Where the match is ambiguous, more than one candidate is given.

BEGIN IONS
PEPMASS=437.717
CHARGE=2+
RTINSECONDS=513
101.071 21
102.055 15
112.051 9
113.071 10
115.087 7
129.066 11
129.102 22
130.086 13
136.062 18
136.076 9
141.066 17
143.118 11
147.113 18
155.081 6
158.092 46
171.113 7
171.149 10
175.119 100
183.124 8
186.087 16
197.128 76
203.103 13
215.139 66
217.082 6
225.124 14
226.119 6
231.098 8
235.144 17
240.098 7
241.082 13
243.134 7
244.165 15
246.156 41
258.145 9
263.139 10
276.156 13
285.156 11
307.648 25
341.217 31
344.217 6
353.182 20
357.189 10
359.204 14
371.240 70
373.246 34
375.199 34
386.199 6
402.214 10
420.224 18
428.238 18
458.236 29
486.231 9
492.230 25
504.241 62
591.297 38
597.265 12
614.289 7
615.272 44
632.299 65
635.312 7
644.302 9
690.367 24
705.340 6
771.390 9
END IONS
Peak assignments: 175.119 (y1 +R), 246.156 (y2 +A), 375.199 (y3 +E), 504.241 (y4 +E), 632.299 (y5 +Q), 243.134 (b2 +EL), 158.092 (y1-NH3), 357.189 (y3-H2O), 486.231 (y4-H2O), 614.289 (y5-H2O), 615.272 (y5-NH3), 307.648 (y5-H2O^2), 225.124 (b2-H2O), 353.182 (b3-H2O), 102.055 (a1), 215.139 (a2), 101.071 (Q immonium)
Rank 1: ELQEEAR - very high
Modified residues: none
Formula: C35H59N11O15
Calculated mass: 873.4192 Da
Matched intensity: 44%
Bonds covered: 5 of 6
Residues the ladder does not order: E1-L2
Probably co-isolated: NAVVSEEK (2+), giving 147.113 (y1), 186.087 (b2), 276.156 (y2), 285.156 (b3), 492.230 (y4), 591.297 (y5), 690.367 (y6)

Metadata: Percoll-gradient chloroplasts from rosette leaves; lysis with PreOmics iST buffer, S-trap trypsin digestion; nanoLC (EASY-nLC 1200, Aurora 25 cm C18, 160 min gradient) on Q Exactive HF, positive ESI, data-dependent top-12 MS/MS; label-free quantification. The sample: organism: Arabidopsis thaliana; strain: Col-0; material: purified chloroplasts from rosette leaves; time: about 9 weeks after sowing; medium: potting mix, short day (10 h light); extract: PreOmics iST lysis, S-trap tryptic digest. The digestion used trypsin. Fragmentation: HCD; instrument: Q Exactive HF.